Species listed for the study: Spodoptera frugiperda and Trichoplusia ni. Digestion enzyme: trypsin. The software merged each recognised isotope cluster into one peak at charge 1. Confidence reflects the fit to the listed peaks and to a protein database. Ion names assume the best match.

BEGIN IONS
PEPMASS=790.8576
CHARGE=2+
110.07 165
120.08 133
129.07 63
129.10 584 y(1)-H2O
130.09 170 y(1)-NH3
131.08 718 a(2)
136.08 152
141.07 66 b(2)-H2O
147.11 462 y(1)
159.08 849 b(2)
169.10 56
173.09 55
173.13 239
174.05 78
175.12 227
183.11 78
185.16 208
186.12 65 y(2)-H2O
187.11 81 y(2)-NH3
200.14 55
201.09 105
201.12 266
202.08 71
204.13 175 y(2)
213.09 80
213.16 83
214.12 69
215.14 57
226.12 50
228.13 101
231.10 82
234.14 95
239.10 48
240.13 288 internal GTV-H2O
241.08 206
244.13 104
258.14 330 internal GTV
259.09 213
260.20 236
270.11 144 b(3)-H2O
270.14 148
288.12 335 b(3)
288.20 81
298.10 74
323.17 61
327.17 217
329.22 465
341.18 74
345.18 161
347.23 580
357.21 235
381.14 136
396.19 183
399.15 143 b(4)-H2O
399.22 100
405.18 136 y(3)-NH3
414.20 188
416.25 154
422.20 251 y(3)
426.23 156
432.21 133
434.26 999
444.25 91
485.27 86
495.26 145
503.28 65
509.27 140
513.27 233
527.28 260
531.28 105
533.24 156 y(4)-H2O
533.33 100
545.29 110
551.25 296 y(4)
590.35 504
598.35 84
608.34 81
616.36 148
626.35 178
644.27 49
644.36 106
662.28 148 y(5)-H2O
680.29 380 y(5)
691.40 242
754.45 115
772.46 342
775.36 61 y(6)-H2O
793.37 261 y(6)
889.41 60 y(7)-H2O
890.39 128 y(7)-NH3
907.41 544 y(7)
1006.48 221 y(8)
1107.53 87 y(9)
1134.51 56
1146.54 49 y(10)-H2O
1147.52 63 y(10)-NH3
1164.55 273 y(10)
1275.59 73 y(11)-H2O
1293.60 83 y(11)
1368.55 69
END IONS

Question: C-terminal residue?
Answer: K, that is, lysine.

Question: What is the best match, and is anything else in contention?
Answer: SAEEGTVNLEEW(diox)GK, probability 90%